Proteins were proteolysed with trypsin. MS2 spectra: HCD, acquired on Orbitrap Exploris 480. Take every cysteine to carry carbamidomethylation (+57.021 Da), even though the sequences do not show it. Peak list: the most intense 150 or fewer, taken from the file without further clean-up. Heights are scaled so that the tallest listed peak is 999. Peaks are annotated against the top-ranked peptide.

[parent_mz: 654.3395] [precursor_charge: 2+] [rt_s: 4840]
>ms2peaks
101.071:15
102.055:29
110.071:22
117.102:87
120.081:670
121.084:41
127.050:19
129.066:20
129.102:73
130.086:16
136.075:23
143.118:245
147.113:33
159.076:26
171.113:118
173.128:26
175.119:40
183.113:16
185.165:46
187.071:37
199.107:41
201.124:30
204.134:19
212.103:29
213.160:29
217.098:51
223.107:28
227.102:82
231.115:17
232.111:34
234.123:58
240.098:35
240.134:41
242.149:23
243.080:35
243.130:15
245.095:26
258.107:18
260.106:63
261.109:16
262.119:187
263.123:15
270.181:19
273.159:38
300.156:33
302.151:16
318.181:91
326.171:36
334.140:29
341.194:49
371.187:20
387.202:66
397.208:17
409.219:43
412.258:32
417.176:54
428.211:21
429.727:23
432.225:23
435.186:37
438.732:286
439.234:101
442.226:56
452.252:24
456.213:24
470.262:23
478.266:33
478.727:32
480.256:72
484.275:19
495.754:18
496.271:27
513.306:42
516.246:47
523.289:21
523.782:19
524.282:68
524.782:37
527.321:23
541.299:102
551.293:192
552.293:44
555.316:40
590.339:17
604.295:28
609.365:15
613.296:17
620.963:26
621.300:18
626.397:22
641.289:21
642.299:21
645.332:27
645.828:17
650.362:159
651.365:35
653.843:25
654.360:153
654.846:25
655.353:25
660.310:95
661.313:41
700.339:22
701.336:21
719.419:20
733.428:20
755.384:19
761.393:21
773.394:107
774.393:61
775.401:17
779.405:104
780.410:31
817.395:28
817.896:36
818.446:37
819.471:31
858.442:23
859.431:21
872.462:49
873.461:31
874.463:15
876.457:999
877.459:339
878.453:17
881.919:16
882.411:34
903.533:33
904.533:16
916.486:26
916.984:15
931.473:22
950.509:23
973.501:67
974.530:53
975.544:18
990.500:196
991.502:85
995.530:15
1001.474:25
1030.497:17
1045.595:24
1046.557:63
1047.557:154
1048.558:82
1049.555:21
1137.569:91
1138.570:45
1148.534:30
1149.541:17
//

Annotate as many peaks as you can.
imm. E 102.055, imm. F 120.081, imm. F isotope 121.084, a2 143.118, internal AS 159.076, b2 171.113, y1 175.119, internal PE-28 199.107, internal NP 212.103, internal PE 227.102, internal FN-28 234.123, internal VAA 242.149, internal FN 262.119, internal FN isotope 263.123, internal EVA 300.156, b3 318.181, internal PEV 326.171, internal PEVA 397.208, y3 409.219, y8-18^2+ 429.727, b4 432.225, y8^2+ 438.732, y8^2+ isotope 439.234, y4 480.256, y9^2+ 495.754, y5 551.293, y5 isotope 552.293, b6-17 641.289, precursor-18^2+ 645.332, precursor-18^2+ isotope 645.828, y6 650.362, y6 isotope 651.365, y7-18 761.393, y7 779.405, y7 isotope 780.410, y8-18 858.442, y8-17 859.431, y8 876.457, y8 isotope 877.459, y9 990.500, y9 isotope 991.502, y10 1137.569, y10 isotope 1138.570

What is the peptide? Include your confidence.
GIFNPEVAASFR 0.99
Likely interfering peptide: DAFTVLGFDHGK (2+, m/z 653.83): y1 147.113, b2 187.071, y2 204.134, b3 334.140, y3 341.194, b4 435.186, y6 660.310, y7 773.394, y8 872.462